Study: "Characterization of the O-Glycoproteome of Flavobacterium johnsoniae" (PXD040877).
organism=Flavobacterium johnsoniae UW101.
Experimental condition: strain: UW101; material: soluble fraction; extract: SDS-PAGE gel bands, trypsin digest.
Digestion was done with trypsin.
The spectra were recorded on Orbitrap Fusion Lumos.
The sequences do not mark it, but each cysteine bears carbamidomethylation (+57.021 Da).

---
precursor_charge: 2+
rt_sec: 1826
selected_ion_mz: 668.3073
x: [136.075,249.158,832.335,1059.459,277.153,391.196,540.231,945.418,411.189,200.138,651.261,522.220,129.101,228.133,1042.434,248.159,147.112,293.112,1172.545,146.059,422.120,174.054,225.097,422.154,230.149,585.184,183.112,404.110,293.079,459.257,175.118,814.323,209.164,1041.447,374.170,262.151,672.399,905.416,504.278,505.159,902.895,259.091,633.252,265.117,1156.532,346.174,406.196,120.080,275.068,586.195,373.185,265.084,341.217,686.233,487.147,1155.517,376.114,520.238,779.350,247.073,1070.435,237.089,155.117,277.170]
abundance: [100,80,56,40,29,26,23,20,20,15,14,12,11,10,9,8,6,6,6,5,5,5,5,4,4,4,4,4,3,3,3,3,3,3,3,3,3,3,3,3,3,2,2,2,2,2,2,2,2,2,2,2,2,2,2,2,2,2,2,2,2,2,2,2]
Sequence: YLNLYEEM[Dioxidation]TK (fairly high)
Modifications: dioxidation on M8
Matched intensity: 90%
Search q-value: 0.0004
Species: Flavobacterium johnsoniae
Neutral mass: 1334.600 Da
Order not shown by the fragments: Y5-E6
Ions assigned: 147.11 = y1, 248.16 = y2, 411.19 = y3, 540.23 = y4, 832.34 = y6, 945.42 = y7, 1059.46 = y8, 1172.55 = y9, 277.15 = b2, 391.20 = b3, 504.28 = b4, 129.10 = y1-H2O, 230.15 = y2-H2O, 522.22 = y4-H2O, 651.26 = y5-H2O, 814.32 = y6-H2O, 1041.45 = y8-H2O, 1042.43 = y8-NH3, 1155.52 = y9-NH3, 373.19 = b3-H2O, 374.17 = b3-NH3, 779.35 = b6-NH3, 1070.44 = b8-H2O, 249.16 = a2, 200.14 = int(LN-CO), 228.13 = int(LN), 237.09 = int(M[Dioxidation]T-CO), 247.07 = int(M[Dioxidation]T-H2O), 259.09 = int(EE), 265.08 = int(M[Dioxidation]T), 265.12 = int(YE-CO), 275.07 = int(EM[Dioxidation]-H2O), 293.08 = int(EM[Dioxidation]), 293.11 = int(YE), 341.22 = int(LNL), 404.11 = int(EEM[Dioxidation]-H2O), 406.20 = int(LYE), 422.12 = int(EEM[Dioxidation]), 422.15 = int(YEE), 520.24 = int(NLYE), 585.18 = int(YEEM[Dioxidation]), 136.08 = Imm-Y